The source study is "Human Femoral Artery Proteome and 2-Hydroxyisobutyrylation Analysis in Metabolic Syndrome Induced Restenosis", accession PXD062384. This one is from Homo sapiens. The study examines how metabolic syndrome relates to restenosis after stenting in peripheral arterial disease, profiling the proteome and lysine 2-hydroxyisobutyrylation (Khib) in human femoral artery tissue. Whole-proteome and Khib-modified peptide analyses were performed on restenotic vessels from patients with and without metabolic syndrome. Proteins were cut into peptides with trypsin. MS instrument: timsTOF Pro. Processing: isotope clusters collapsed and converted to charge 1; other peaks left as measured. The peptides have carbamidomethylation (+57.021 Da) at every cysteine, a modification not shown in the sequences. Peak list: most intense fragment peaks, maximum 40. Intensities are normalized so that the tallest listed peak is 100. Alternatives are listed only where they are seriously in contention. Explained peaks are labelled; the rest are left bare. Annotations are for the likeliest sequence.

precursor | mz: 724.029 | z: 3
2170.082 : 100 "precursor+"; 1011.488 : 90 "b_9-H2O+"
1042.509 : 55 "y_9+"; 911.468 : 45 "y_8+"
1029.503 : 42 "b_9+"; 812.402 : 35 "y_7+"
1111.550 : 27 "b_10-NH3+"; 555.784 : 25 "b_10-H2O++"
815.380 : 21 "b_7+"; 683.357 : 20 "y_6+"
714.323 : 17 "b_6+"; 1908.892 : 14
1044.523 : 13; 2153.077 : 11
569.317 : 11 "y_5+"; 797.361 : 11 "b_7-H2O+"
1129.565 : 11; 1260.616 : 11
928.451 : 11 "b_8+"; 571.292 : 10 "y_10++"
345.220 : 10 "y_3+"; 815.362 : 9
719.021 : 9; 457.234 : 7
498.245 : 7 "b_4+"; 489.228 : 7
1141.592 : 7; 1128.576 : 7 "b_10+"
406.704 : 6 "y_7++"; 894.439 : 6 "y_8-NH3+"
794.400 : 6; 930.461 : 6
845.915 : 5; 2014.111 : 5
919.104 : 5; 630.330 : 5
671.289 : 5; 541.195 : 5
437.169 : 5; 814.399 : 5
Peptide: (+26)-MRPSTDTITVMVENSHGLR
Reliability: 75%
Neutral mass: 2169.065 Da